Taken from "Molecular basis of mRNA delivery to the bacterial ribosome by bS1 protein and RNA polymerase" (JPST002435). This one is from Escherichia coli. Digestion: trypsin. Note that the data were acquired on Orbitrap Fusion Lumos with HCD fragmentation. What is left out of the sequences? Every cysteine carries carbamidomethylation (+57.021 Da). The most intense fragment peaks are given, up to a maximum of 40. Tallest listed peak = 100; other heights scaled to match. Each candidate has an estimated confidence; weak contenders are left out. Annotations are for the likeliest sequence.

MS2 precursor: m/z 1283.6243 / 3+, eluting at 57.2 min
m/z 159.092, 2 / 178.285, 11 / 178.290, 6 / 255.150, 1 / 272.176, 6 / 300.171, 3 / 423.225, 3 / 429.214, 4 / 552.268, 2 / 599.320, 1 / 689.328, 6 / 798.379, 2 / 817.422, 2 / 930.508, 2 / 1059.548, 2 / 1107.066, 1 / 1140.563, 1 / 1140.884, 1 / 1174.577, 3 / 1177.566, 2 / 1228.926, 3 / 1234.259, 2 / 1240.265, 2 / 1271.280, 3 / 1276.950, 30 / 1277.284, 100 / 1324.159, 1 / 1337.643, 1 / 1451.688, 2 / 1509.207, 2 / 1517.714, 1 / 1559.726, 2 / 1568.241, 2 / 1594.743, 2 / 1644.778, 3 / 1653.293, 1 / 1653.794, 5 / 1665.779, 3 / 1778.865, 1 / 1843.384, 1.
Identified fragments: nothing assigned
Peptide matches: no reliable match
Precursor neutral mass: 3847.851 Da